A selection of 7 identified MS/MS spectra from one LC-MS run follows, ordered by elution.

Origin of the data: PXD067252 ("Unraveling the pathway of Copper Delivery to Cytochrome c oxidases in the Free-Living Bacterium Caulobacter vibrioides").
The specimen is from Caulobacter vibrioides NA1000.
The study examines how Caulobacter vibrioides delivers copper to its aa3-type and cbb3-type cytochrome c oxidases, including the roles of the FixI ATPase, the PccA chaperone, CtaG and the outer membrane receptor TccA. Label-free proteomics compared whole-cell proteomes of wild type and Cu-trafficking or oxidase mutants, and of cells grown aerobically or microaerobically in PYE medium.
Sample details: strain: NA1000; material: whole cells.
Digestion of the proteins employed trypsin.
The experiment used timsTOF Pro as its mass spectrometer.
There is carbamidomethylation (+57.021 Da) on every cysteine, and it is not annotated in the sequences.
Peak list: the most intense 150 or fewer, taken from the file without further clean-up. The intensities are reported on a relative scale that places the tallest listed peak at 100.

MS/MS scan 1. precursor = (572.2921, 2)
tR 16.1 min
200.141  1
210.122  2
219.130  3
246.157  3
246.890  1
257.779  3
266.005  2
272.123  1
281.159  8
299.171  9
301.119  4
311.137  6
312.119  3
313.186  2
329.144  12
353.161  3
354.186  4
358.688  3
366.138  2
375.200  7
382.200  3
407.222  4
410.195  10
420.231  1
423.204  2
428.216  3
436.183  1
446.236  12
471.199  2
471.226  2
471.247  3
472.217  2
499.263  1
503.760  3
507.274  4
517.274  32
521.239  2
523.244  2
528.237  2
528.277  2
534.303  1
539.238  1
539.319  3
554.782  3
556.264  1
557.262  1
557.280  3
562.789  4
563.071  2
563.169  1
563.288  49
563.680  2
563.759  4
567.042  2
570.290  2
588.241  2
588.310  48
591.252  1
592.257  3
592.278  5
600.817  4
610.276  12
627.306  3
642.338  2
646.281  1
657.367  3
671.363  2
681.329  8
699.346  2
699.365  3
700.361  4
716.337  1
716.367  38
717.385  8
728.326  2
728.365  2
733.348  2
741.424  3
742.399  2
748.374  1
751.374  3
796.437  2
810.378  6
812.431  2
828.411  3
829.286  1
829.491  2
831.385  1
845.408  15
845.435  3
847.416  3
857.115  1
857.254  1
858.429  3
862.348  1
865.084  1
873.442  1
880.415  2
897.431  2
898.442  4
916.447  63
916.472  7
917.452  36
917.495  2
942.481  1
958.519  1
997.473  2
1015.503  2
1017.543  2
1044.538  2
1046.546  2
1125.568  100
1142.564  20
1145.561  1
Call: QVAEQAAAEAR 99%
Elemental formula: C46H78N16O18; Matched intensity: 55%; Bonds covered: 9 of 10; Protein: Translation initiation factor IF-2 (infB, Q9AC25)
Marked peaks: 916.45 y9, 563.29 precursor-H2O++, 588.31 y6, 716.37 y7, 917.45 y9 isotope, 517.27 y5, 845.41 y8, 329.14 internal AEQ, 610.28 b6-NH3, 446.24 y4, 299.17 b3, 681.33 b7-NH3, 281.16 b3-H2O, 375.20 y3, 311.14 internal AEQ-H2O, 898.44 b9, 358.69 y7++, 627.31 b6, 751.37 b8-H2O, 246.16 y2, 428.22 b4, 699.35 y7-NH3, 1015.50 y10, 423.20 y8++, 880.42 b9-H2O, 528.28 a5, 210.12 b2-H2O, 570.29 y6-H2O, 200.14 a2, 499.26 y5-H2O, 272.12 internal AAE, 556.26 b5, 539.24 b5-NH3

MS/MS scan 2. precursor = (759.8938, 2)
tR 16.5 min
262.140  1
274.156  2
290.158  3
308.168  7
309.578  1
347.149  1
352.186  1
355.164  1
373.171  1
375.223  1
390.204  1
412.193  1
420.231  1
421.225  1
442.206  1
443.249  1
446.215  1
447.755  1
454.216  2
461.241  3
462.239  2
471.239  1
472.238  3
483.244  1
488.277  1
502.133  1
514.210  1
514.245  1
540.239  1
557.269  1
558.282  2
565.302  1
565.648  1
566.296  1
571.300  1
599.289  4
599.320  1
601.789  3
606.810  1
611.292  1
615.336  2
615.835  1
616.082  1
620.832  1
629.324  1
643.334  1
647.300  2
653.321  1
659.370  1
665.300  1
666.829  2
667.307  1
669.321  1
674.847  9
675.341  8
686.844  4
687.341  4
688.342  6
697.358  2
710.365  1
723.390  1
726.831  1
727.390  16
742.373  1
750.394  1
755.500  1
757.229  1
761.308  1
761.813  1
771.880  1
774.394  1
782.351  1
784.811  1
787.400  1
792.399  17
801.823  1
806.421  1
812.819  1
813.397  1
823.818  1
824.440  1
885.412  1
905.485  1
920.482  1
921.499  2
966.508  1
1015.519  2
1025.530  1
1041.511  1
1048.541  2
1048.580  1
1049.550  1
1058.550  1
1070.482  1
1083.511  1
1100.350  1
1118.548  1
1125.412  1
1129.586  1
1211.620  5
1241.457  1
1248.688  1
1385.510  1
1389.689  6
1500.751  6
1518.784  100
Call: GLHYQKPPHAQDK 99%
Elemental formula: C68H103N21O19; Matched intensity: 65%; Bonds covered: 11 of 12; Protein: dTDP-4-dehydrorhamnose 3,5-epimerase (CCNA_03748, A0A0H3CD10)
Marked peaks: 1518.78 precursor, 792.40 y7, 727.39 b6, 674.85 y11++, 308.17 b3, 1211.62 y10, 599.29 b5, 686.84 b12++, 687.34 b12++ isotope, 290.16 b3-H2O, 461.24 y4, 1048.54 y9, 921.50 b8, 920.48 y8, 1058.55 b9, 390.20 y3, 629.32 b11++, 824.44 b7, 471.24 b4, 710.37 b6-NH3, 262.14 y2, 1041.51 b9-NH3, 806.42 b7-H2O, 571.30 a5, 1049.55 y9 isotope, 1129.59 b10, 565.30 b10++, 774.39 y7-H2O, 373.17 y3-NH3

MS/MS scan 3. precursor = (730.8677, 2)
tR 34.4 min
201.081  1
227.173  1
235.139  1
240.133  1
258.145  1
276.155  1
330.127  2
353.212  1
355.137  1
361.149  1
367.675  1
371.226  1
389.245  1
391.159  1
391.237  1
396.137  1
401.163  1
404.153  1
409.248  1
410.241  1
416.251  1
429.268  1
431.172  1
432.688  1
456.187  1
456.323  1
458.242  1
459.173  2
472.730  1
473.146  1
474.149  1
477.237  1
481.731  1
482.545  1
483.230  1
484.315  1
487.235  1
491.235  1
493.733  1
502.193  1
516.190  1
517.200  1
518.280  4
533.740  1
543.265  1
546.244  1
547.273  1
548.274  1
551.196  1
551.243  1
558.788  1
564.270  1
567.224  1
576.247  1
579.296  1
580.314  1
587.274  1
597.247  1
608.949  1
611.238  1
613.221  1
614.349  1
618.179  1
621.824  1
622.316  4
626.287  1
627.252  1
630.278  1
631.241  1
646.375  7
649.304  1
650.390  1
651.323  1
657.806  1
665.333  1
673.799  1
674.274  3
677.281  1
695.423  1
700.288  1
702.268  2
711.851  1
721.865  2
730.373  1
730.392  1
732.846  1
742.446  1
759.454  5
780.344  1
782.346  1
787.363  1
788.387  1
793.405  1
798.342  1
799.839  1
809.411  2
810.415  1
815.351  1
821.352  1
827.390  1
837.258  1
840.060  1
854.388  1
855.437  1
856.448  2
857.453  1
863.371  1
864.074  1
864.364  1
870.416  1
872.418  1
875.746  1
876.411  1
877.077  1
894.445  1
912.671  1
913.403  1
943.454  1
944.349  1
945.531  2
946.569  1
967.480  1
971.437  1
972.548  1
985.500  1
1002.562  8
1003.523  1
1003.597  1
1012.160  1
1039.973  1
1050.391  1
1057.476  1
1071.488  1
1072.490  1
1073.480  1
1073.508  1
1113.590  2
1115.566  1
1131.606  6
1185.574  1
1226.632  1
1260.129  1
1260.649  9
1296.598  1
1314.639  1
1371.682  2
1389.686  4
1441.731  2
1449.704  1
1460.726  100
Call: AEEEGWLKEIEK 99%
Elemental formula: C65H101N15O23; Matched intensity: 73%; Bonds covered: 11 of 11; Protein: Valine--tRNA ligase (valS, Q9A8N3)
Marked peaks: 1460.73 precursor, 1260.65 y10, 1002.56 y8, 646.38 y5, 1131.61 y9, 759.45 y6, 1389.69 y11, 518.28 y4, 622.32 y10-NH3++, 674.27 a6, 721.87 precursor-H2O++, 459.17 b4, 945.53 y7, 1113.59 y9-H2O, 702.27 b6, 1371.68 y11-H2O, 330.13 b3, 258.15 y2-H2O, 815.35 b7, 276.16 y2, 371.23 y3-H2O, 1185.57 b10, 516.19 b5, 502.19 internal EEGW, 621.82 y10-H2O++, 943.45 b8, 389.25 y3, 1314.64 b11, 649.30 b11-NH3++, 742.45 y6-NH3, 1296.60 b11-H2O, 787.36 a7, 657.81 b11++

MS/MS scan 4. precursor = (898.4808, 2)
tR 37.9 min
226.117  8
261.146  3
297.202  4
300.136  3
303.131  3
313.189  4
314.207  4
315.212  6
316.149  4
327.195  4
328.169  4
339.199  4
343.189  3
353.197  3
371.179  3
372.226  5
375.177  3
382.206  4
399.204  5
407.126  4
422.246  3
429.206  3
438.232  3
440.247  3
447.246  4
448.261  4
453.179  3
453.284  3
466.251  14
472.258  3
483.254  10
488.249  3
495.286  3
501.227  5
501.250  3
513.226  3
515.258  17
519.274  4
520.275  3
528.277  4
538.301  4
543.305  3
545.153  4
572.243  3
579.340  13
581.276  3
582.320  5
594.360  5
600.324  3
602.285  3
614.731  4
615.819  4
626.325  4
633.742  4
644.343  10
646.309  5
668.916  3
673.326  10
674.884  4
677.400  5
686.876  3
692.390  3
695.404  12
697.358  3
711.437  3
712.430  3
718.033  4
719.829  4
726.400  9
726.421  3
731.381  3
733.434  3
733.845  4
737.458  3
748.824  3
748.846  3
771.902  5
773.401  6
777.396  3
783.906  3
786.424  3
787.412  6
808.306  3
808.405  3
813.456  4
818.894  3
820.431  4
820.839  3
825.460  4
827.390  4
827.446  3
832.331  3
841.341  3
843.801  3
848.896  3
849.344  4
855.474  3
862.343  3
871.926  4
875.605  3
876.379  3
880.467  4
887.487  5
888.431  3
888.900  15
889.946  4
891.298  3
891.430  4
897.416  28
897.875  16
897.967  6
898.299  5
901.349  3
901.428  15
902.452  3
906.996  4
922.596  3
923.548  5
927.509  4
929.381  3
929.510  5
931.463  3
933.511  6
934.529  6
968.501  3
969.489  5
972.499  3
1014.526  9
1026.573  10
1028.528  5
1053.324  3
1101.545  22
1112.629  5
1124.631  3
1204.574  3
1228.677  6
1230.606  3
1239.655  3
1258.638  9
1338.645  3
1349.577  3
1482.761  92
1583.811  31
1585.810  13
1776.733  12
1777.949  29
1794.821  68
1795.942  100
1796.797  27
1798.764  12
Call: VLTPQGVSIDIASPGADR 90%
Elemental formula: C77H130N22O27; Matched intensity: 33%; Bonds covered: 9 of 17; Protein: Type IV secretory pathway, VirB10 channel protein (CCNA_02504, A0A0H3C993)
Marked peaks: 1795.94 precursor, 1482.76 y15, 1583.81 y16, 1101.55 y11, 515.26 y5, 901.43 y9, 695.40 b7, 673.33 y7, 1014.53 y10, 226.12 internal PGA, 677.40 b7-H2O, 582.32 internal PQGVSI, 382.21 internal PQGV, 316.15 internal SID, 314.21 b3, 602.29 y6, 1239.66 y13-H2O, 440.25 internal LTPQ, 786.42 y8
Likely interfering peptide: MLTAGAVSVVKPTPITTSNTFLPGHR [z=3] - 466.25 y4, 644.34 b7, 726.40 y6, 827.45 y7, 929.51 b10, 1028.53 y9

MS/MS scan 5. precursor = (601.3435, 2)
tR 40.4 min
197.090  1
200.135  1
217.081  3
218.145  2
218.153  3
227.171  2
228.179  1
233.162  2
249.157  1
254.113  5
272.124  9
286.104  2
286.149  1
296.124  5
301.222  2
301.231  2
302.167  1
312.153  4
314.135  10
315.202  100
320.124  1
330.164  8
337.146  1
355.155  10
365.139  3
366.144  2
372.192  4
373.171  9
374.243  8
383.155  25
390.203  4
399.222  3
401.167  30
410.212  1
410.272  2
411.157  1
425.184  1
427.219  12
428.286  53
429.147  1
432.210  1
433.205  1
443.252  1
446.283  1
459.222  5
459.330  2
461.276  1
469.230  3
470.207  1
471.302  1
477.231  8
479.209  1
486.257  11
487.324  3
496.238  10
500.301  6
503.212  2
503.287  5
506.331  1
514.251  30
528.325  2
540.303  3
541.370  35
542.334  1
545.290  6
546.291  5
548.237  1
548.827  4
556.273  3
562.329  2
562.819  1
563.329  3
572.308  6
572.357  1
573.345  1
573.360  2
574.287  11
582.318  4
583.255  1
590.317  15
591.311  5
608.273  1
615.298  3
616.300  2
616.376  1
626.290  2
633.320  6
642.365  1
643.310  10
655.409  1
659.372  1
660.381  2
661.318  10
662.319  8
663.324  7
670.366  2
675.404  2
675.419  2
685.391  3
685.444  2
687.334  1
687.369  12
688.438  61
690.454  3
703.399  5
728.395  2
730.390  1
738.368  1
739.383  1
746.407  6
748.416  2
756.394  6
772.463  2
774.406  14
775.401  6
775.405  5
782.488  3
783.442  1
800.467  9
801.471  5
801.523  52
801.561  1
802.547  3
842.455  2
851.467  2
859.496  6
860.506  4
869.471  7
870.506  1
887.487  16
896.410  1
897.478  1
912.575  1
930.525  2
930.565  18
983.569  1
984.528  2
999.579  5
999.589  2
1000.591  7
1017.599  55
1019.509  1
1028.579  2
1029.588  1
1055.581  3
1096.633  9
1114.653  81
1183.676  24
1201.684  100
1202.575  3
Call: SPSELFLLPAK 99%
Elemental formula: C57H92N12O16; Matched intensity: 77%; Bonds covered: 10 of 10; Protein: Acylamino-acid-releasing enzyme (CCNA_02065, A0A0H3C9P9)
Marked peaks: 1201.68 precursor, 315.20 y3, 1114.65 y10, 688.44 y6, 1017.60 y9, 428.29 y4, 801.52 y7, 541.37 y5, 401.17 b4, 514.25 b5, 383.16 b4-H2O, 930.57 y8, 887.49 b8, 774.41 b7, 427.22 internal PSEL, 687.37 internal PSELFL, 486.26 a5, 574.29 internal PSELF, 661.32 b6, 496.24 b5-H2O, 314.14 internal PSE, 643.31 b6-H2O, 373.17 a4, 272.12 b3, 1096.63 y10-H2O, 330.16 internal SEL, 374.24 internal LFL, 477.23 internal SELF, 662.32 b6 isotope, 869.47 b8-H2O, 663.32 b6 2nd isotope, 859.50 a8, 746.41 a7, 756.39 b7-H2O, 500.30 y9-H2O++, 633.32 a6, 254.11 b3-H2O, 503.29 internal ELFL, 775.41 b7 isotope, 296.12 internal PSE-H2O, 372.19 internal ELF-H2O, 548.83 y10-H2O++, 312.15 internal SEL-H2O, 860.51 a8 isotope, 390.20 internal ELF, 217.08 internal SE, 218.15 y2, 1055.58 b10, 999.59 y9-H2O

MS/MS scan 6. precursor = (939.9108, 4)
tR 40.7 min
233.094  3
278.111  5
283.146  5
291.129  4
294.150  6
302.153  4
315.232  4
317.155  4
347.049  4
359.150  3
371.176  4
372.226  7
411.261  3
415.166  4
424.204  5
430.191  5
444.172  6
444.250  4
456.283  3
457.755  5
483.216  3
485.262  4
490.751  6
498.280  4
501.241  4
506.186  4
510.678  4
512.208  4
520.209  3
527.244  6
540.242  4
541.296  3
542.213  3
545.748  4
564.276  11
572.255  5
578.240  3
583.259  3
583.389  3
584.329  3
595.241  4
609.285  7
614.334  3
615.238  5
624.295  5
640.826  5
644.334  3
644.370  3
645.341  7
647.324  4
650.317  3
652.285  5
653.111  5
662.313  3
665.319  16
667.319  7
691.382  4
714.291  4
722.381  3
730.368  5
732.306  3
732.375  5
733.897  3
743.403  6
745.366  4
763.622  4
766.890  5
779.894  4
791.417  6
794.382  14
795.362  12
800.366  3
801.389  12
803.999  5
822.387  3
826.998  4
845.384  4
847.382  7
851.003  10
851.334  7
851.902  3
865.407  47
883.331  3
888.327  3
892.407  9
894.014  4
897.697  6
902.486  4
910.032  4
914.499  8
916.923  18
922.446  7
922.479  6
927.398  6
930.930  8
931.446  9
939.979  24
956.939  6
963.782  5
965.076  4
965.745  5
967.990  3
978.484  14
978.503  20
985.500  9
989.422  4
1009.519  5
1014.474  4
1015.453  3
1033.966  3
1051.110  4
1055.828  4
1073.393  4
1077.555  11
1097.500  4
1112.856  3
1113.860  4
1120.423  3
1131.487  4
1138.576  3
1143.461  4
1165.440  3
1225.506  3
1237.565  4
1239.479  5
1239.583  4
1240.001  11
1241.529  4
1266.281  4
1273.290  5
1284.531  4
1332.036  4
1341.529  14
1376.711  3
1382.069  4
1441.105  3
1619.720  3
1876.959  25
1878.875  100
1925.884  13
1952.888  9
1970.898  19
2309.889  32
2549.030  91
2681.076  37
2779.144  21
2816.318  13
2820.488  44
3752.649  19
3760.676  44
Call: APESDDVDEDWDIEDDHPTGAPAAMVIAETQAAM(ox)K 90%
Elemental formula: C157H238N40O63S2; Matched intensity: 27%; Bonds covered: 13 of 34; Protein: Ribosome hibernation promoting factor (hpf, A0A0H3CE34)
Marked peaks: 2549.03 b24, 865.41 y8, 2309.89 b21, 2779.14 b26, 665.32 y6, 794.38 y7, 978.48 y9, 564.28 y5, 1077.56 y10, 372.23 y4-CH4SO, 847.38 y8-H2O, 667.32 y13-NH3++, 294.15 y2, 424.20 y8-H2O++, 730.37 y7-CH4SO, 615.24 b6, 430.19 internal AETQ, 1239.48 b23++, 714.29 b7, 302.15 internal AMV, 1073.39 b10, 371.18 internal PAAM, 779.89 y16-NH3++, 647.32 y6-H2O

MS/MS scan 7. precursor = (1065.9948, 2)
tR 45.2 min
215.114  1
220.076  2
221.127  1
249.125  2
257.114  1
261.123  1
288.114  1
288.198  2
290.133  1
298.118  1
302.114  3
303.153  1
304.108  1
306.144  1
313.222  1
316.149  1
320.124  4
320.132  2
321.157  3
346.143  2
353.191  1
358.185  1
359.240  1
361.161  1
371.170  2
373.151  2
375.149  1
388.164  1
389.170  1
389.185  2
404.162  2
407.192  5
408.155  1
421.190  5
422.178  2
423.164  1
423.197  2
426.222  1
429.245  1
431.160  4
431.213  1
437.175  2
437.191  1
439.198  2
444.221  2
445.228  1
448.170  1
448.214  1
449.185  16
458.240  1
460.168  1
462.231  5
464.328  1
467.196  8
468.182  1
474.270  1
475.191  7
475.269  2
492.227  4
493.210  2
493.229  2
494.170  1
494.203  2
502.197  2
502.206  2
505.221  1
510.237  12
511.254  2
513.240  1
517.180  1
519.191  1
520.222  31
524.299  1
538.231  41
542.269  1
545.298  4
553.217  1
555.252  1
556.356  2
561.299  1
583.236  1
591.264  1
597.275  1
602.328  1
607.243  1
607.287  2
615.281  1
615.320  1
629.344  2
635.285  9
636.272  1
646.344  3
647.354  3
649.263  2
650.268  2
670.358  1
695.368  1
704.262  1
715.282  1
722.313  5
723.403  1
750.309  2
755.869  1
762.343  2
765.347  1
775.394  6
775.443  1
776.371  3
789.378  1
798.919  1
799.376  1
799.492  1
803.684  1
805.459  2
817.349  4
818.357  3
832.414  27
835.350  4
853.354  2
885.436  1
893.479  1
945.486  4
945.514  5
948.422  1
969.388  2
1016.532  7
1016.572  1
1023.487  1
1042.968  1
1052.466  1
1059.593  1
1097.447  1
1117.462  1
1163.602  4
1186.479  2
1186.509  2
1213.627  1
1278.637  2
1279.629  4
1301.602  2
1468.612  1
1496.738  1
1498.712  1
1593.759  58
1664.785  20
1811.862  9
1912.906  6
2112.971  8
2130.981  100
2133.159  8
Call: SMTFAPSMDFALGETADAIR 99%
Elemental formula: C92H143N23O31S2; Matched intensity: 67%; Bonds covered: 17 of 19; Protein: Isovaleryl-CoA dehydrogenase, mitochondrial (CCNA_02254, A0A0H3C9D3)
Marked peaks: 2130.98 precursor, 1593.76 y15, 538.23 b5, 520.22 b5-H2O, 832.41 y8, 1664.79 y16, 449.19 b4-H2O, 510.24 a5, 635.29 b6, 1811.86 y17, 467.20 b4, 1016.53 y10, 1912.91 y18, 775.39 y7, 722.31 b7, 945.49 y9, 431.16 internal PSMD, 835.35 b8-H2O, 545.30 y5, 320.12 b3, 1163.60 y11, 646.34 y6, 302.11 b3-H2O, 607.29 a6, 288.20 y2, 649.26 internal PSMDFA, 1278.64 y12, 439.20 a4, 1186.48 b11, 249.13 internal TF, 853.35 b8, 650.27 internal PSMDFA isotope, 221.13 internal TF-CO, 359.24 y3, 1097.45 b10-H2O, 474.27 y4